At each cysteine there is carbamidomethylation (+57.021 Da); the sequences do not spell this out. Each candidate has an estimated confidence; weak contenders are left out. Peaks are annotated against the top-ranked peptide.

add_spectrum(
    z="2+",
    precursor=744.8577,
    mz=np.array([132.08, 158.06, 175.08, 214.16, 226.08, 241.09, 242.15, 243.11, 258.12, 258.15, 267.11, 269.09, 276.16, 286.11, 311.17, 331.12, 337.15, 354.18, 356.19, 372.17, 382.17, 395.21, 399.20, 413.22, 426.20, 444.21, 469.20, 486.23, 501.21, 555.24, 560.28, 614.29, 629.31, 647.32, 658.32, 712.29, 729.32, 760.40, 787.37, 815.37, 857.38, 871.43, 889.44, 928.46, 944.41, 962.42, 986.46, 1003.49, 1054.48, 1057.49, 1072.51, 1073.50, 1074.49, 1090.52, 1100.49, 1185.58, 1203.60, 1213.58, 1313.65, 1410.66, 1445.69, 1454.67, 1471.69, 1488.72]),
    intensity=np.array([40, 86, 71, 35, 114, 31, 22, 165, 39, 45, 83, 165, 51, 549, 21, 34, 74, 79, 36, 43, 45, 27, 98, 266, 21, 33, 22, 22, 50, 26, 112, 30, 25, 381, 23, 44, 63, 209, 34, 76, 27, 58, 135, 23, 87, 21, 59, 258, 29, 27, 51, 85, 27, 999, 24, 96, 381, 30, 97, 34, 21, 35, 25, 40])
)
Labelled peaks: 276.16 (y2), 413.22 (y3), 560.28 (y4), 647.32 (y5), 760.40 (y6), 889.44 (y7), 1003.49 (y8), 1090.52 (y9), 1203.60 (y10), 158.06 (b1), 286.11 (b2), 399.20 (b3), 486.23 (b4), 729.32 (b6), 258.15 (y2-H2O), 395.21 (y3-H2O), 629.31 (y5-H2O), 871.43 (y7-H2O), 986.46 (y8-NH3), 1072.51 (y9-H2O), 1073.50 (y9-NH3), 1185.58 (y10-H2O), 1313.65 (y11-H2O), 269.09 (b2-NH3), 382.17 (b3-NH3), 469.20 (b4-NH3), 712.29 (b6-NH3), 258.12 (a2), 1488.72 (precursor), 214.16 (int. QL-CO), 242.15 (int. QL), 267.11 (int. HE), 331.12 (int. SNE), 372.17 (int. SFH), 444.21 (int. LSNE), 501.21 (int. SFHE)
Top candidate: [Carbamyl]-NQLSNEISFHEK [80%]

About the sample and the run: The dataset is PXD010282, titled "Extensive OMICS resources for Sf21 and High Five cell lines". Organisms in this study: Spodoptera frugiperda and Trichoplusia ni. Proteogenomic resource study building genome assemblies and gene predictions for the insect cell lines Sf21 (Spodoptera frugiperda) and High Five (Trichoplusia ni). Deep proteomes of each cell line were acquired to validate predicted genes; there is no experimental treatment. Conditions of this sample: strain: High Five; material: cells; extract: tryptic peptides, high pH reversed-phase prefractionated; method: MaxQuant Andromeda peak list, HCD FTMS. Protease used: trypsin. Processing: isotope clusters collapsed and converted to charge 1; other peaks left as measured.